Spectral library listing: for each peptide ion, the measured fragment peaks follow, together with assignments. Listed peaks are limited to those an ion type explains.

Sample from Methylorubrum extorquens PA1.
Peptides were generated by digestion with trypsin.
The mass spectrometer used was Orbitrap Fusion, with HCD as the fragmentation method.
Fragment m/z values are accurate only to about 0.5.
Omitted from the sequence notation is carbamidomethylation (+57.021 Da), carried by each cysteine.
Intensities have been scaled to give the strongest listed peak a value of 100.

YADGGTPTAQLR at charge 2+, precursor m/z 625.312
```text
685.5,100 (y6)
207.1,43 (a2)
235.2,23 (b2)
1015.8,20 (y10)
616.4,14 (parent-H2O++)
350.2,11 (b3)
499.3,9 (y10-H2O++)
786.6,8 (y7)
547.3,7 (b6-H2O)
565.3,6 (b6)
588.5,5 (y5)
686.6,5 (y6 13C)
900.7,5 (y9)
843.6,5 (y8)
487.4,5 (y4)
997.8,5 (y10-H2O)
534.9,4 (y11-H2O++)
288.3,4 (y2)
175.1,3 (y1)
441.9,3 (y9-H2O++)
1016.9,3 (y10 13C)
844.6,3 (y8 13C)
```
Assignment confidence: high, 99%

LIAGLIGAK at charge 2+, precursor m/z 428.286
```text
199.1,100 (a2)
629.5,88 (y7)
630.6,43 (y7 13C)
275.1,28 (y3)
558.5,19 (y6)
227.2,13 (b2)
388.3,12 (y4)
370.3,10 (y4-H2O)
559.6,8 (y6 13C)
129.1,7 (y1-H2O)
501.5,6 (y5)
218.1,6 (y2)
484.5,5 (y5-NH3)
147.1,5 (y1)
483.4,4 (y5-H2O)
355.2,4 (b4)
327.3,3 (a4)
```
Assignment confidence: high, 99%